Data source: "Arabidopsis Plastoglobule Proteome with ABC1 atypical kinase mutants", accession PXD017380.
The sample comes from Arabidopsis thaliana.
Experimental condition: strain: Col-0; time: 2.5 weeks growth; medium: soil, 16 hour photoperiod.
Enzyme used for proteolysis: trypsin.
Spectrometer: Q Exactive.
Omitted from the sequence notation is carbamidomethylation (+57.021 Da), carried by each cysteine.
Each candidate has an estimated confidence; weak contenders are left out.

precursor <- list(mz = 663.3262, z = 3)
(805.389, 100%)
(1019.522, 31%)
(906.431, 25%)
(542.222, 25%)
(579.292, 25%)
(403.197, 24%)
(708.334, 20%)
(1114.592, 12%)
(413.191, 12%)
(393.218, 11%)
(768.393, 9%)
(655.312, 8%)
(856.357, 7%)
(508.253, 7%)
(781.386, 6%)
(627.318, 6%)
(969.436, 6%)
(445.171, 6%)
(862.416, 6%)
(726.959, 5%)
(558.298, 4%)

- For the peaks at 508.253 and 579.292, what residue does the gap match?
  The gap amounts to 71.039; the matching residue is alanine (A) at residue mass 71.037.

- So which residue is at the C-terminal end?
  Arginine, written R.

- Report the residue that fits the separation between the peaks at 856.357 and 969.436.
  The interval measures 113.079 and matches leucine or isoleucine (L/I), residue mass 113.084.

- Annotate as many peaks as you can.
  y_7 (805.389); y_9 (1019.522); y_8 (906.431); int. PWEE (542.222); y_5 (579.292); y_7^2+ (403.197); y_6 (708.334); y_10-H2O (1114.592); y_3 (393.218); int. PWEEIL (768.393); int. PWEEI (655.312); b_7 (856.357); y_4 (508.253); b_8 (969.436); int. WEE (445.171); y_10-NH3^2+ (558.298)

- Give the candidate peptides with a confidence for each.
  {"GWAPWEEILTPEADFAR": "99%"}

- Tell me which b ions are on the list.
  b7 and b8.